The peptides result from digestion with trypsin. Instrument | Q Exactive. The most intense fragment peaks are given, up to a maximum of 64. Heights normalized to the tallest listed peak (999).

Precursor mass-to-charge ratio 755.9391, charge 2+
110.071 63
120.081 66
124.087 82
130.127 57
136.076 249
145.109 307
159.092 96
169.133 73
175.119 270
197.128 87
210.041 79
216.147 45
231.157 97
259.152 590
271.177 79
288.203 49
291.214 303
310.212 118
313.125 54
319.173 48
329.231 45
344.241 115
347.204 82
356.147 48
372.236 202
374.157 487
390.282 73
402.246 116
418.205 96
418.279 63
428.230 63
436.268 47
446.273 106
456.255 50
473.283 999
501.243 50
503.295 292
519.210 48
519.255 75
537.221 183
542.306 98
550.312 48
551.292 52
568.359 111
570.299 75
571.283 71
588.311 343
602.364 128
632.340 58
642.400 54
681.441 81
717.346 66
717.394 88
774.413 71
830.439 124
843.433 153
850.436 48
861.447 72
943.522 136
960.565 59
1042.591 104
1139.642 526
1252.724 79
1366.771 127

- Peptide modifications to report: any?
  Yes. Modification list: an iTRAQ 4-plex tag on the N-terminus and deamidation on N8.

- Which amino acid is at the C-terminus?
  It is arginine (R).

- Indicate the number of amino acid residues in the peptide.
  Number of residues: 12.

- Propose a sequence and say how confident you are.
  - (+144.10)-NLPVLIEN(+0.98)GQLR: 99%

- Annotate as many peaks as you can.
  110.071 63 unassigned
120.081 66 unassigned
124.087 82 unassigned
130.127 57 unassigned
136.076 249 unassigned
145.109 307 intact tag
159.092 96 unassigned
169.133 73 int(PV-CO)
175.119 270 y1
197.128 87 int(PV)
210.041 79 unassigned
216.147 45 unassigned
231.157 97 a1
259.152 590 b1
271.177 79 y2-NH3
288.203 49 y2
291.214 303 unassigned
310.212 118 int(LPV)
313.125 54 unassigned
319.173 48 unassigned
329.231 45 unassigned
344.241 115 a2
347.204 82 unassigned
356.147 48 unassigned
372.236 202 b2
374.157 487 unassigned
390.282 73 unassigned
402.246 116 unassigned
418.205 96 unassigned
418.279 63 unassigned
428.230 63 unassigned
436.268 47 unassigned
446.273 106 unassigned
456.255 50 y4-NH3
473.283 999 y4
501.243 50 unassigned
503.295 292 unassigned
519.210 48 unassigned
519.255 75 unassigned
537.221 183 unassigned
542.306 98 unassigned
550.312 48 unassigned
551.292 52 unassigned
568.359 111 b4
570.299 75 unassigned
571.283 71 y5-NH3
588.311 343 y5
602.364 128 unassigned
632.340 58 unassigned
642.400 54 unassigned
681.441 81 b5
717.346 66 y6
717.394 88 unassigned
774.413 71 unassigned
830.439 124 y7
843.433 153 unassigned
850.436 48 unassigned
861.447 72 unassigned
943.522 136 y8
960.565 59 unassigned
1042.591 104 y9
1139.642 526 y10
1252.724 79 y11
1366.771 127 unassigned

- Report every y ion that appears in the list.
  y1, y2, y4, y5, y6, y7, y8, y9, y10 and y11.

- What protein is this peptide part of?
  Indoleamine 2,3-dioxygenase 1 (Ido1, P28776), residues 49 to 60.